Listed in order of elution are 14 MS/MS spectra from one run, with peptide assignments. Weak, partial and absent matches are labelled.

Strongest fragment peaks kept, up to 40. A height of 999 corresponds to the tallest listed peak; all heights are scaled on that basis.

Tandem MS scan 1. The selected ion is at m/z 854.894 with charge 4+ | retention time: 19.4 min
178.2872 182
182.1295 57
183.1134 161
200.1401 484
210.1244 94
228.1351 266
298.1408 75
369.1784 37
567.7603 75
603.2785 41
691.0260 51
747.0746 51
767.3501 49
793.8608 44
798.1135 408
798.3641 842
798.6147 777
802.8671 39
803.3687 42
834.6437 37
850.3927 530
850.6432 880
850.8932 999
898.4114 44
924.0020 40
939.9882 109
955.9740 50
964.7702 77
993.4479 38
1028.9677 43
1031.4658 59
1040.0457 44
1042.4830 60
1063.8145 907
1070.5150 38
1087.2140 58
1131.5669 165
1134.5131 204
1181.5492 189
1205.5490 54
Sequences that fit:
#1 QVPAEAEEMGGEKVEEVAAEQAPNDEKEM[Oxidation]GAK | 0.90
Fragment assignments: [(200.1401, "a2"), (210.1244, "b2-H2O"), (228.1351, "b2"), (298.1408, "PAE internal"), (369.1784, "PAEA internal"), (567.7603, "y10++"), (603.2785, "y11++"), (767.3501, "y14++"), (793.8608, "y15-H2O++"), (798.1135, "y30++++"), (798.3641, "y30++++ isotope"), (798.6147, "y30++++ 2nd isotope"), (802.8671, "y15++"), (803.3687, "y15++ isotope"), (850.3927, "precursor-H2O++++"), (850.6432, "precursor-NH3++++"), (850.8932, "precursor-NH3++++ isotope"), (898.4114, "b17-NH3++"), (964.7702, "y27+++"), (1031.4658, "y29+++"), (1042.4830, "b20++"), (1063.8145, "y30+++"), (1070.5150, "y10-CH4SO"), (1134.5131, "y10"), (1181.5492, "b23-H2O++"), (1205.5490, "y11")]

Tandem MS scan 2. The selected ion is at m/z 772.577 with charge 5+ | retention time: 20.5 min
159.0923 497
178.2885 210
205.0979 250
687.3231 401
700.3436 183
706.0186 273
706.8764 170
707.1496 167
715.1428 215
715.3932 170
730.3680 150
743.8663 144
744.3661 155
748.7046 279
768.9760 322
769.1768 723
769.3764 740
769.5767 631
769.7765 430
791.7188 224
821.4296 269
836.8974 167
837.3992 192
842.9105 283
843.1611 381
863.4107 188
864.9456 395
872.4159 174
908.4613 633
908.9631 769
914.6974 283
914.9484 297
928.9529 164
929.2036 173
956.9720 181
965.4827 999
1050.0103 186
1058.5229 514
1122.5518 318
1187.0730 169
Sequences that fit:
#1 FGSSISGSHVAIDDIEGAWNSSTQYEGGNKGHRPAVK | 0.90
Fragment assignments: [(159.0923, "immonium W"), (205.0979, "b2"), (687.3231, "b14++"), (706.0186, "y19+++"), (706.8764, "y13++"), (743.8663, "b15++"), (744.3661, "b15++ isotope"), (748.7046, "y21+++"), (768.9760, "precursor-H2O^5"), (769.1768, "precursor-NH3^5"), (769.3764, "precursor-NH3^5 isotope"), (769.5767, "precursor-NH3^5 2nd isotope"), (769.7765, "precursor-NH3^5 3rd isotope"), (791.7188, "y22+++"), (821.4296, "y15++"), (836.8974, "b17++"), (837.3992, "b17++ isotope"), (863.4107, "b18-H2O++"), (864.9456, "y16++"), (872.4159, "b18++"), (908.4613, "y17++"), (908.9631, "y17++ isotope"), (956.9720, "y18-NH3++"), (965.4827, "y18++"), (1050.0103, "y19-NH3++"), (1058.5229, "y19++"), (1122.5518, "y21++"), (1187.0730, "y22++")]

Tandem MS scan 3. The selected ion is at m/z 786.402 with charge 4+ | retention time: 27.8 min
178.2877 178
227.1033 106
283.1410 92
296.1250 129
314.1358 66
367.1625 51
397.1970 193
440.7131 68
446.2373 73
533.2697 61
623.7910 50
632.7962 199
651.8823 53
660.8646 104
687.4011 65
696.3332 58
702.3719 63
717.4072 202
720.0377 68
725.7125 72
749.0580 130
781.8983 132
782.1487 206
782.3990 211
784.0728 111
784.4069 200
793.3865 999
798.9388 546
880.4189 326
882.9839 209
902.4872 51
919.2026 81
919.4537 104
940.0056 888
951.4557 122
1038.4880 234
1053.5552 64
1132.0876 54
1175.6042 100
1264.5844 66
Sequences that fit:
#1 RGGSFIGLNPIHALYPANPESASPYSPSSR | 0.90
Fragment assignments: [(227.1033, "PE internal"), (283.1410, "PAN internal"), (296.1250, "PES-H2O internal"), (314.1358, "PES internal"), (397.1970, "y7++"), (440.7131, "y8++"), (446.2373, "y4"), (533.2697, "y5"), (623.7910, "y12-H2O++"), (632.7962, "y12++"), (660.8646, "b13++"), (696.3332, "y6"), (702.3719, "b20+++"), (717.4072, "b14++"), (781.8983, "precursor-H2O++++"), (782.1487, "precursor-NH3++++"), (782.3990, "precursor-NH3++++ isotope"), (784.0728, "b23+++"), (784.4069, "b23+++ isotope"), (793.3865, "y7"), (798.9388, "b15++"), (880.4189, "y8"), (882.9839, "b17++"), (902.4872, "b9"), (940.0056, "b18++"), (951.4557, "y9"), (1038.4880, "y10"), (1132.0876, "b22++"), (1175.6042, "b23++"), (1264.5844, "y12")]

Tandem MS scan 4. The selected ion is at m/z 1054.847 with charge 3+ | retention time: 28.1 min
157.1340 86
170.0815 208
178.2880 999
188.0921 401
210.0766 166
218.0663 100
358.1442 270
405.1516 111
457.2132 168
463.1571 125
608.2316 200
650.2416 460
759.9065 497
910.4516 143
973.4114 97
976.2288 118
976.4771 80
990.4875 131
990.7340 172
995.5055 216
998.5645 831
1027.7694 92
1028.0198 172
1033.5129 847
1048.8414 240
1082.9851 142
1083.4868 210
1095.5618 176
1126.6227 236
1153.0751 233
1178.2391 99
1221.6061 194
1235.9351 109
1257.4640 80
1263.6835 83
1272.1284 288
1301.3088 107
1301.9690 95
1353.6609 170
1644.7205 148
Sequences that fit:
#1 [Gln->pyro-Glu]-QVM[Oxidation]VYTHDSIGLGEDGPTHQPVEQVASLR | 0.90
Fragment assignments: [(358.1442, "b3"), (457.2132, "b4"), (759.9065, "y14++"), (910.4516, "y17++"), (973.4114, "b8"), (995.5055, "y19++"), (998.5645, "y9"), (1033.5129, "precursor-CH4SO+++"), (1048.8414, "precursor-H2O+++"), (1082.9851, "b20++"), (1083.4868, "b20++ isotope"), (1095.5618, "y21++"), (1126.6227, "y10"), (1153.0751, "y22++"), (1221.6061, "y23++"), (1263.6835, "y11"), (1272.1284, "y24++"), (1353.6609, "y25++"), (1644.7205, "b15")]

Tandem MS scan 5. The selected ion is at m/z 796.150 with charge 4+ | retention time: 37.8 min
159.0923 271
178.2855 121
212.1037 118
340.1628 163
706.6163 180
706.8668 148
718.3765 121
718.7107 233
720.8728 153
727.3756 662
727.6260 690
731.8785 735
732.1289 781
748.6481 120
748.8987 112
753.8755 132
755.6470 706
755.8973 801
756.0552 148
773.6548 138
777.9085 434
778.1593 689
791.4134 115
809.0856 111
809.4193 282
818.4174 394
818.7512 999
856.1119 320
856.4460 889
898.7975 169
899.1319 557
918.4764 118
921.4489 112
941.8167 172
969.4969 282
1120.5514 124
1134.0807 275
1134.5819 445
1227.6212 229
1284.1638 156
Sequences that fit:
#1 AVHIMGLLSAGGVHSHEDHIMAMVELAAER | 0.60
Fragment assignments: [(706.8668, "b15-H2O++"), (918.4764, "y8"), (1120.5514, "y10")]

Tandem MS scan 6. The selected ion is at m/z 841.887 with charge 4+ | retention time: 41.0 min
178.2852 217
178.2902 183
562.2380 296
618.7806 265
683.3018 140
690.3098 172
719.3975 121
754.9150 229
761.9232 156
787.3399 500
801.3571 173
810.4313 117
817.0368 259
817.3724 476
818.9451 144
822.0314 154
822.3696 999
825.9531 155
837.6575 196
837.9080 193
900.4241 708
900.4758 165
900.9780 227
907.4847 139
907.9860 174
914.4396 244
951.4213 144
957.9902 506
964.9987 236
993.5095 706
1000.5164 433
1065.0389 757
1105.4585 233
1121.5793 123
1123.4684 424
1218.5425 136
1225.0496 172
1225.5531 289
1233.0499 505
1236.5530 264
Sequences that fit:
#1 AHEGSTGFIPAGMDGNAEVIGAYAWAHEM[Oxidation]SSGK | 0.40
#2 AHEGSTGFIPAGM[Oxidation]DGNAEVIGAYAWAHEMSSGK | 0.20
Fragment assignments for the first candidate: [(787.3399, "b8"), (822.3696, "y24+++"), (900.4241, "b9"), (1233.0499, "y24++")]

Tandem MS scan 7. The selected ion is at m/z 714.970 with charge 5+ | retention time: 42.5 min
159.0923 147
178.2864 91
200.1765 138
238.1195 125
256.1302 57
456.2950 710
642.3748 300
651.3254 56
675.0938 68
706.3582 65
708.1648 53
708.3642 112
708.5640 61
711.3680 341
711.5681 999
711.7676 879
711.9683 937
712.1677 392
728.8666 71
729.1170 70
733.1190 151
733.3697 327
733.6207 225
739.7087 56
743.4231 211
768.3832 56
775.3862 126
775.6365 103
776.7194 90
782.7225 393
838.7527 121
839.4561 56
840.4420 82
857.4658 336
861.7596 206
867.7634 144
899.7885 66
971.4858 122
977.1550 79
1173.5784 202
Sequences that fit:
#1 YGKPETIDDLKQHIC[Carbamidomethyl]LGFTEPASLNTWPIAR | 0.90
Fragment assignments: [(159.0923, "immonium W"), (238.1195, "PAS-H2O internal"), (256.1302, "PAS internal"), (456.2950, "y4"), (642.3748, "y5"), (711.3680, "precursor-H2O^5"), (711.5681, "precursor-NH3^5"), (711.7676, "precursor-NH3^5 isotope"), (711.9683, "precursor-NH3^5 2nd isotope"), (712.1677, "precursor-NH3^5 3rd isotope"), (739.7087, "b19+++"), (743.4231, "y6"), (782.7225, "b20+++"), (838.7527, "b22+++"), (839.4561, "y7-H2O"), (840.4420, "y7-NH3"), (857.4658, "y7"), (867.7634, "b23+++"), (977.1550, "b26+++"), (1173.5784, "b20++")]

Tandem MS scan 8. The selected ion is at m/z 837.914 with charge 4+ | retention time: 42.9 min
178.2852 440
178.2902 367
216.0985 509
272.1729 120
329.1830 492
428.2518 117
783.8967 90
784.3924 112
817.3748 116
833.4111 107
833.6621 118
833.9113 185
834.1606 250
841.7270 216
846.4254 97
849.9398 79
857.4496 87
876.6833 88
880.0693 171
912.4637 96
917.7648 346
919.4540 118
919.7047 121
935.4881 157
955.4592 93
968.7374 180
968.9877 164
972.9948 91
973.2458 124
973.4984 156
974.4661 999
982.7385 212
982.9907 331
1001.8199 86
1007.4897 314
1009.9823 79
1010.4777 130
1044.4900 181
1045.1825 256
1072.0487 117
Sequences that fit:
#1 TNLVGLLDGYFHHEADVEGGQHLNVNVMNR | 0.90
Fragment assignments: [(216.0985, "b2"), (329.1830, "b3"), (428.2518, "b4"), (783.8967, "y14++"), (784.3924, "y14++ isotope"), (833.4111, "precursor-H2O++++"), (833.6621, "precursor-NH3++++"), (833.9113, "precursor-NH3++++ isotope"), (834.1606, "precursor-NH3++++ 2nd isotope"), (841.7270, "y22+++"), (846.4254, "y7"), (880.0693, "y23+++"), (917.7648, "y24+++"), (955.4592, "y25+++"), (974.4661, "y26+++"), (1007.4897, "y27+++"), (1009.9823, "y18++"), (1010.4777, "y18++ isotope"), (1045.1825, "y28+++")]

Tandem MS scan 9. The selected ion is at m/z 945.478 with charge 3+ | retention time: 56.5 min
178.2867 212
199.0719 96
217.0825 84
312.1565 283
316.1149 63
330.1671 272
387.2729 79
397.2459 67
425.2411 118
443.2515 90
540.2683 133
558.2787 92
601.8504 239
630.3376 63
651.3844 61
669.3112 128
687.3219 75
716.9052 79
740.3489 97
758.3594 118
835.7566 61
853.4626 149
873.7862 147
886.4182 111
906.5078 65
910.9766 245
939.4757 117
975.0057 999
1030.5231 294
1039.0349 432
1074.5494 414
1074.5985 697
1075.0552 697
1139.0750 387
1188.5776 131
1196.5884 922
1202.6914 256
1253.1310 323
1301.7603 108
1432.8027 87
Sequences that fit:
#1 ESLLDEAQGADC[Carbamidomethyl]LMVKPAGAYLDIVR | 0.99
Fragment assignments: [(199.0719, "b2-H2O"), (217.0825, "b2"), (312.1565, "b3-H2O"), (316.1149, "DEA internal"), (330.1671, "b3"), (387.2729, "y3"), (443.2515, "b4"), (540.2683, "b5-H2O"), (558.2787, "b5"), (601.8504, "y11++"), (651.3844, "y12++"), (669.3112, "b6-H2O"), (687.3219, "b6"), (716.9052, "y13++"), (740.3489, "b7-H2O"), (758.3594, "b7"), (835.7566, "y23+++"), (853.4626, "y15++"), (886.4182, "b8"), (906.5078, "y8"), (910.9766, "y16++"), (939.4757, "precursor-H2O+++"), (975.0057, "y18++"), (1030.5231, "y19-NH3++"), (1039.0349, "y19++"), (1074.5494, "y20++"), (1074.5985, "y10"), (1075.0552, "y20++ isotope"), (1139.0750, "y21++"), (1196.5884, "y22++"), (1202.6914, "y11"), (1253.1310, "y23++"), (1301.7603, "y12"), (1432.8027, "y13")]

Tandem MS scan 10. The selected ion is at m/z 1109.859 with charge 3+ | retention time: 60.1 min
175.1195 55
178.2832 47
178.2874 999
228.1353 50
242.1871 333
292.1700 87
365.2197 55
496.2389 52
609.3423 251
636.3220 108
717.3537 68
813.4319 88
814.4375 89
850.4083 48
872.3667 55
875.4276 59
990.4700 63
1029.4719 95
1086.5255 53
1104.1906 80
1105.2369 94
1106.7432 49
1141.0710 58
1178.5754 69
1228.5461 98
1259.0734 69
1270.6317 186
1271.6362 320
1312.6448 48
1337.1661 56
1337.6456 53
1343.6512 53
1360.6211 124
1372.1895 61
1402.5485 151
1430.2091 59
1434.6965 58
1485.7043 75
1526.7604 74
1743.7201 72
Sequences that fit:
#1 C[Carbamidomethyl]TKPGGYNLIVAAM[Oxidation]DTADYPC[Carbamidomethyl]TVGFPFAFK | 0.60
Fragment assignments: [(365.2197, "y3"), (496.2389, "b9++"), (609.3423, "y5"), (717.3537, "y12++"), (813.4319, "y7"), (814.4375, "y7 isotope"), (1029.4719, "b19++"), (1104.1906, "precursor-NH3+++"), (1270.6317, "y11")]

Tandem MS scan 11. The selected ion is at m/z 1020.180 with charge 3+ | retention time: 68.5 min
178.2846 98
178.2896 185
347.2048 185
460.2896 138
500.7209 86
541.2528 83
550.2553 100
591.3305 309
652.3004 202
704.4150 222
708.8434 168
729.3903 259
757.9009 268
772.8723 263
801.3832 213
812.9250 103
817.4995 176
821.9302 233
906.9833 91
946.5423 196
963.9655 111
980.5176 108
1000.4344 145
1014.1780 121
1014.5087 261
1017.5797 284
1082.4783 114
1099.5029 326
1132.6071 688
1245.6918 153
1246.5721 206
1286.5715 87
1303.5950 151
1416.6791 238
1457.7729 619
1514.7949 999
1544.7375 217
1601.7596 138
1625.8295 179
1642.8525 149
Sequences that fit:
#1 QFHQLGC[Carbamidomethyl]EVFGLQGPDIDAELIMLTAR | 0.99
Fragment assignments: [(347.2048, "y3"), (460.2896, "y4"), (500.7209, "b8++"), (541.2528, "b4"), (550.2553, "b9++"), (591.3305, "y5"), (652.3004, "b11++"), (704.4150, "y6"), (708.8434, "b12++"), (729.3903, "y13++"), (757.9009, "y14++"), (772.8723, "b13++"), (801.3832, "b14++"), (812.9250, "y15-H2O++"), (817.4995, "y7"), (821.9302, "y15++"), (906.9833, "y17++"), (946.5423, "y8"), (963.9655, "b17++"), (980.5176, "y18++"), (1000.4344, "b8"), (1014.1780, "precursor-H2O+++"), (1014.5087, "precursor-NH3+++"), (1017.5797, "y9"), (1082.4783, "b9-NH3"), (1099.5029, "b9"), (1132.6071, "y10"), (1245.6918, "y11"), (1246.5721, "b10"), (1286.5715, "b11-NH3"), (1303.5950, "b11"), (1416.6791, "b12"), (1457.7729, "y13"), (1514.7949, "y14"), (1544.7375, "b13"), (1601.7596, "b14"), (1625.8295, "y15-NH3"), (1642.8525, "y15")]

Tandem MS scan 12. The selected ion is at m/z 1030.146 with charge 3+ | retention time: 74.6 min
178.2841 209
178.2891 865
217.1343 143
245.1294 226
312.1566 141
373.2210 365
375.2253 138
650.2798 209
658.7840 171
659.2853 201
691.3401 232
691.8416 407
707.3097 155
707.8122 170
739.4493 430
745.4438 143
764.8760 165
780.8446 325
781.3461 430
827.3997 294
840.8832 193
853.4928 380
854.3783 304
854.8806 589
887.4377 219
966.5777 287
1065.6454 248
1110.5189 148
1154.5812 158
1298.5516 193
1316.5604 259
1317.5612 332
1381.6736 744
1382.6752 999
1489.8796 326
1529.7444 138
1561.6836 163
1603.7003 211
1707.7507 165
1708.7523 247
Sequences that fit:
#1 GDIHYHDLDYSPFFPMFNC[Carbamidomethyl]MLIDLK | 0.60
Fragment assignments: [(375.2253, "y3"), (658.7840, "b11++"), (659.2853, "b11++ isotope"), (691.3401, "y11++"), (707.3097, "b12++"), (707.8122, "b12++ isotope"), (764.8760, "y12++"), (780.8446, "b13++"), (781.3461, "b13++ isotope"), (854.3783, "b14++"), (854.8806, "b14++ isotope"), (1298.5516, "b11-H2O"), (1316.5604, "b11"), (1317.5612, "b11 isotope"), (1381.6736, "y11"), (1382.6752, "y11 isotope"), (1707.7507, "b14"), (1708.7523, "b14 isotope")]

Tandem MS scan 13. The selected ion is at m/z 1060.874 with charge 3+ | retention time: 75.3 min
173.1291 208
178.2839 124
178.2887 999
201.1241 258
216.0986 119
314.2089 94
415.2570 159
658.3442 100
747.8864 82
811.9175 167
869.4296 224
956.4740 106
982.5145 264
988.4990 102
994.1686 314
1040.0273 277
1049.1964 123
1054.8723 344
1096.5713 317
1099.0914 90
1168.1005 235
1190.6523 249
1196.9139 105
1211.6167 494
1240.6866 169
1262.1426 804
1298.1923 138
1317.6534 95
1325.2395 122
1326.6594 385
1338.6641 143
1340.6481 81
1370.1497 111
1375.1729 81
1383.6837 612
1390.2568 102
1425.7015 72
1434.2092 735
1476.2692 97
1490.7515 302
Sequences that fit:
#1 SLLTNETSELDLLDQRPFEQTDFDILK | 0.90
Fragment assignments: [(173.1291, "a2"), (201.1241, "b2"), (216.0986, "TN internal"), (314.2089, "b3"), (415.2570, "b4"), (658.3442, "b6"), (956.4740, "y24+++"), (994.1686, "y25+++"), (1054.8723, "precursor-H2O+++"), (1168.1005, "y19++"), (1211.6167, "y20++"), (1262.1426, "y21++"), (1317.6534, "y22-H2O++"), (1326.6594, "y22++"), (1375.1729, "y23-NH3++"), (1383.6837, "y23++"), (1425.7015, "y24-NH3++"), (1434.2092, "y24++"), (1490.7515, "y25++")]

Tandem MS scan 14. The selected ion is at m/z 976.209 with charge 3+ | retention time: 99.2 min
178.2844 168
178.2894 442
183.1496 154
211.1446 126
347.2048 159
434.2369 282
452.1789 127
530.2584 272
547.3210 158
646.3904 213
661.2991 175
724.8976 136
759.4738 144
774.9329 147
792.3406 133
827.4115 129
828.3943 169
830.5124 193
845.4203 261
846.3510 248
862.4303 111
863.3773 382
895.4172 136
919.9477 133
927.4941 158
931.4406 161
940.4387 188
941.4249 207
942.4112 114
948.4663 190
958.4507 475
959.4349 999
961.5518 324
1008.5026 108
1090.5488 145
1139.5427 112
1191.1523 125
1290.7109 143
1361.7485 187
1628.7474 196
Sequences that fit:
#1 ILLM[Oxidation]HTPTVLTETVADTLMALVLSTAR | 0.90
Fragment assignments: [(347.2048, "y3"), (434.2369, "y4"), (547.3210, "y5"), (646.3904, "y6"), (724.8976, "b13-H2O++"), (759.4738, "y7"), (830.5124, "y8"), (961.5518, "y9"), (1290.7109, "y12"), (1361.7485, "y13")]

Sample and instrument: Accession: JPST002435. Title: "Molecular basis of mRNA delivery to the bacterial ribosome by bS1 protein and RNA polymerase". organism=Escherichia coli. Conditions of this sample: fraction: peptide SEC fraction 6. Digestion was done with trypsin. Fragmentation: HCD; instrument: Orbitrap Fusion Lumos.